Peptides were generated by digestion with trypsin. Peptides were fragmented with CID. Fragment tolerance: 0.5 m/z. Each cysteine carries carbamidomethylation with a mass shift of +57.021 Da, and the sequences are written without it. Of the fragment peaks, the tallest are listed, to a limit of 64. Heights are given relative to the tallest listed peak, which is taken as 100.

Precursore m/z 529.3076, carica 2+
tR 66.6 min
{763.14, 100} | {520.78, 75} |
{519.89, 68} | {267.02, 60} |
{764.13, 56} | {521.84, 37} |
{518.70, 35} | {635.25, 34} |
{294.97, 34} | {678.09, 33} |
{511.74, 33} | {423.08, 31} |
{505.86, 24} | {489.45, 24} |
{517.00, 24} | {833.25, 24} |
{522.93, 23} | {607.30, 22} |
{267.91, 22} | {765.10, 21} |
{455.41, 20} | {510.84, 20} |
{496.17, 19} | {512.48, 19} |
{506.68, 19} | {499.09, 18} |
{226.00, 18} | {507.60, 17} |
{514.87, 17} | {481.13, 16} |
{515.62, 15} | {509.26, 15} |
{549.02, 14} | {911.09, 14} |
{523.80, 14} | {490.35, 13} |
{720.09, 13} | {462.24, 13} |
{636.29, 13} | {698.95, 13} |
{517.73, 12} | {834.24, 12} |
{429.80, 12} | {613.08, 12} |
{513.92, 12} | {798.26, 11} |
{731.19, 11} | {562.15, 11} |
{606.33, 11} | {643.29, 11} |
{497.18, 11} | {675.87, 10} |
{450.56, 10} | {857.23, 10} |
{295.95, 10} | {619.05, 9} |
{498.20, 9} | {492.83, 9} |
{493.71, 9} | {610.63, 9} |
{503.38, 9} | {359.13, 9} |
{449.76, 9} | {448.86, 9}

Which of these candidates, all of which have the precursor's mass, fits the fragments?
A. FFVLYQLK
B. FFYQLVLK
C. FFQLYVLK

Final answer: C, FFQLYVLK.

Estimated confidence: 98%
Peak identities:
- y6, 763.14
- parent-18^2, 519.89
- a2, 267.02
- y6 M+1, 764.13
- y5, 635.25
- b2, 294.97
- b3, 423.08
- y5 M+1, 636.29
- b6, 798.26
- y3, 359.13